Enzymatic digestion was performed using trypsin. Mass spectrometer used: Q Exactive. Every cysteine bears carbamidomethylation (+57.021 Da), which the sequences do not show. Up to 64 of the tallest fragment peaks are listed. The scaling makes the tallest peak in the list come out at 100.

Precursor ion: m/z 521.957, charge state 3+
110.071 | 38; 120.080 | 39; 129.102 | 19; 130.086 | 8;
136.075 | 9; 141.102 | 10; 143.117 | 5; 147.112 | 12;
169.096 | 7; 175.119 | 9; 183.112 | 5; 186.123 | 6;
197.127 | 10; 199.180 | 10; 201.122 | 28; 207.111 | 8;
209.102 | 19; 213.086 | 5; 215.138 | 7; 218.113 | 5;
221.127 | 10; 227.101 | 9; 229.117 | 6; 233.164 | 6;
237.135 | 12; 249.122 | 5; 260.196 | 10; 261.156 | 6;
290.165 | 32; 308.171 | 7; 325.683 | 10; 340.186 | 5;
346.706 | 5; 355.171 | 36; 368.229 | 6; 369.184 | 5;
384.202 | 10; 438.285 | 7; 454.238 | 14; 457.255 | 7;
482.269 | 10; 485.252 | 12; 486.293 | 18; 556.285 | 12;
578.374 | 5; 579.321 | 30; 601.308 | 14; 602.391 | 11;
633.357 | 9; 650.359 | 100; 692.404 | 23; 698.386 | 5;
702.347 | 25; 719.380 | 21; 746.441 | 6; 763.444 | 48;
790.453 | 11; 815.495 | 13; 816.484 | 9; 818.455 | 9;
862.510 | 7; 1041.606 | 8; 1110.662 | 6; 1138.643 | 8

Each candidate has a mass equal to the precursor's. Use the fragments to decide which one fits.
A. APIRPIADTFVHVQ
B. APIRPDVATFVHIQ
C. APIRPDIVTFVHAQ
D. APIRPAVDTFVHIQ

C

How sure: secure
Fragment matches: 218.113 y_2, 355.171 y_3, 454.238 y_4, 601.308 y_5, 702.347 y_6, 698.386 y_12 2+, 169.096 b_2, 438.285 b_4, 650.359 b_6, 325.683 b_6 2+, 763.444 b_7, 862.510 b_8, 141.102 a_2, 183.112 int(VT-H2O), 201.122 int(VT), 209.102 int(HA), 213.086 int(PD), 221.127 int(TF-CO), 229.117 int(DI), 237.135 int(VH), 249.122 int(TF), 308.171 int(VHA), 369.184 int(RPD), 384.202 int(FVH), 482.269 int(IRPD), 485.252 int(TFVH), 579.321 int(PIRPD), 692.404 int(PIRPDI), 110.071 immonium H, 120.080 immonium F